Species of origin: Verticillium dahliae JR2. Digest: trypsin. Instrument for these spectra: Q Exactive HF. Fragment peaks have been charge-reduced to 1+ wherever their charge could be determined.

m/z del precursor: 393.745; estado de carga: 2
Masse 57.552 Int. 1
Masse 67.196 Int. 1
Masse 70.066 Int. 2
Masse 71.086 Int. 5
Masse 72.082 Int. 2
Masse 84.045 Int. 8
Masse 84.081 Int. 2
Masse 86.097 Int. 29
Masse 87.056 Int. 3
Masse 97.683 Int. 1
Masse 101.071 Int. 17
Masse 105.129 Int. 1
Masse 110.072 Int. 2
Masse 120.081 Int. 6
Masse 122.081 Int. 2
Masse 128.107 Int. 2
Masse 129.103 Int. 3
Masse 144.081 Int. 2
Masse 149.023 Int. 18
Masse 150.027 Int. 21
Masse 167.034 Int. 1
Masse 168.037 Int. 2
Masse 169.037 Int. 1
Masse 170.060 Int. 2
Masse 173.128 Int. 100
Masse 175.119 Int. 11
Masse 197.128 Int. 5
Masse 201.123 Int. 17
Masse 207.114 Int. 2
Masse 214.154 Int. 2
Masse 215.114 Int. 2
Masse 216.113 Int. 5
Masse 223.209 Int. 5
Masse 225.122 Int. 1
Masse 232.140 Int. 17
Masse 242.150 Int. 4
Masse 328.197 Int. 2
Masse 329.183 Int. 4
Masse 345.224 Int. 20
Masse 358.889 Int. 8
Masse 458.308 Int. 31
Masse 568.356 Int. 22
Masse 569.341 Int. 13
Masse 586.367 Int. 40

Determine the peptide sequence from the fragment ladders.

The neutral mass of the precursor (m/z 393.745, 2+) is 785.475 Da.

Reading the y ions from the C-terminus, with water plus a proton (19.018) as the start:
y1 175.119: +156.101 = R
y2 232.140: +57.021 = G
y3 345.224: +113.084 = L/I
y4 458.308: +113.084 = L/I
y5 586.367: +128.059 = Q
The last y ion falls 200.12 short of MH+, which corresponds to perhaps L/I + S, or T + V (order unknown)

b ions read from the N-terminal end; the starting point is a proton (1.007):
b2 201.123: +200.116 = perhaps L/I + S, or T + V (order unknown)
b3 329.183: +128.060 = Q

So far the sequence reads [200.116 Da]QLLGR, with masses in place of the unread parts. Mass does not tell L from I, so L stands for either.

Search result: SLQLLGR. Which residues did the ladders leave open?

SL weighs 200.116, for the gap of 200.116.
The whole peptide comes to 785.476 Da, against 785.475 measured.

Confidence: 0.99
Peaks accounted for: 173.128 [a2], 586.367 [y5], 458.308 [y4], 86.097 [Imm-L/I], 345.224 [y3], 101.071 [Imm-Q], 232.140 [y2], 201.123 [b2], 569.341 [y5-NH3], 175.119 [y1], 84.045 [Imm-Q-NH3], 329.183 [b3], 242.150 [int LQ], 215.114 [y2-NH3], 328.197 [y3-NH3], 214.154 [int LQ-CO]